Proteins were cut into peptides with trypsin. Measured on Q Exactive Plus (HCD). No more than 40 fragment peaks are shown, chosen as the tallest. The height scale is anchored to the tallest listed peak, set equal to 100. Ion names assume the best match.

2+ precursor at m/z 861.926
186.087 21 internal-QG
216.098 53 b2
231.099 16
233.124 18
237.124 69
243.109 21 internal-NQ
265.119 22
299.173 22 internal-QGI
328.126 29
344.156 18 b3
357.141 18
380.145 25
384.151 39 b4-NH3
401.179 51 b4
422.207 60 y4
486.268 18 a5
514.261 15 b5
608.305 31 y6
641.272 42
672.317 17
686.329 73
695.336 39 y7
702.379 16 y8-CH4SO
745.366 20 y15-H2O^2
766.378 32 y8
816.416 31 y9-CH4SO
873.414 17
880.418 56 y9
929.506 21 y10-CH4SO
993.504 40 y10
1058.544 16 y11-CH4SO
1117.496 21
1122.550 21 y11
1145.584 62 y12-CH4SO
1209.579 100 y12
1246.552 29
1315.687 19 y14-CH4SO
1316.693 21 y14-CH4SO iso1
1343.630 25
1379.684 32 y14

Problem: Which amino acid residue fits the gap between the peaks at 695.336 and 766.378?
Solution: Gap: 71.042 | Match: alanine (A) | Residue mass: 71.037

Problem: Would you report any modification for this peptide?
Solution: Yes, the peptide is modified: oxidation on M15.

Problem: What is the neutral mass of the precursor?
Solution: With 1.00728 as the proton mass, (m/z − 1.00728) × 2 = 1721.837 Da.

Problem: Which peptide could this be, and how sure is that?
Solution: TNQGISELNASSVGM[+15.9949]AK (prob. 99%)